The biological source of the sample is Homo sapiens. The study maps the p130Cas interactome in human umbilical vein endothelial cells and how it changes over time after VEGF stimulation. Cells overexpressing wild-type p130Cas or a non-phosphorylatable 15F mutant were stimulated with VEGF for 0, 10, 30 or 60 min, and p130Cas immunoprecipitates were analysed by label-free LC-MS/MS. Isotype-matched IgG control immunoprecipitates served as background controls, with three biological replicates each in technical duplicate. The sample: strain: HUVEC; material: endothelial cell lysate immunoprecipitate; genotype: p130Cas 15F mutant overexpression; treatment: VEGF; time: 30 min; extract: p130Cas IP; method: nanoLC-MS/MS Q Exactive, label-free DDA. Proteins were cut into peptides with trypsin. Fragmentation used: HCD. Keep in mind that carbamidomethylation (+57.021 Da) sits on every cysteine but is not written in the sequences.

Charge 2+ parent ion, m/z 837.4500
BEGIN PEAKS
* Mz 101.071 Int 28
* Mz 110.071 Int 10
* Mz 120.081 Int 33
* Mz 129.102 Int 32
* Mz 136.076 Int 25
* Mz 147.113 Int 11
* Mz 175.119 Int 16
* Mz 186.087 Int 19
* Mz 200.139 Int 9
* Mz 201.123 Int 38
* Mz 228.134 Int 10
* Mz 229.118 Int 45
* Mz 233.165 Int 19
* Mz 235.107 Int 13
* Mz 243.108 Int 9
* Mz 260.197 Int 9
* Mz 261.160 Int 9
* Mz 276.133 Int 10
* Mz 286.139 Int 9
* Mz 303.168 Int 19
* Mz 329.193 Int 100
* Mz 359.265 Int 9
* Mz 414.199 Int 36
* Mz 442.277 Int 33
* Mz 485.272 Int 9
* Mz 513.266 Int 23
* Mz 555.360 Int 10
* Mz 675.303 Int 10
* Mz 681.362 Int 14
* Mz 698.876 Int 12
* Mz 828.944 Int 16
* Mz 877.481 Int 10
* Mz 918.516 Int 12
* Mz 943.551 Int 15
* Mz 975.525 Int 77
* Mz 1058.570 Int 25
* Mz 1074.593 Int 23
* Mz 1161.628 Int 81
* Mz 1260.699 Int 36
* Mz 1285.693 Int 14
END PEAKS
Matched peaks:
175.119	y(1)+
329.193	y(3)+
442.277	y(4)+
555.360	y(5)+
975.525	y(9)+
1074.593	y(10)+
1161.628	y(11)+
1260.699	y(12)+
229.118	b(2)+
286.139	b(3)+
414.199	b(4)+
513.266	b(5)+
681.362	b(7)-H2O+
201.123	a(2)+
485.272	a(5)+
186.087	int GQ
200.139	int QV-CO
228.134	int QV
235.107	int SF
101.071	imm Q
120.081	imm F
Interpretation: DLGQVSVGSFEILPGR
Conf.: very high
Modified residues: none
Elemental formula: C74H120N20O24
Monoisotopic mass: 1672.8784 Da
Error: +4.2 ppm
Explained intensity: 71%
Species: Homo sapiens
Residues whose order the peaks leave open: D1-L2, G8-E11, P14-G15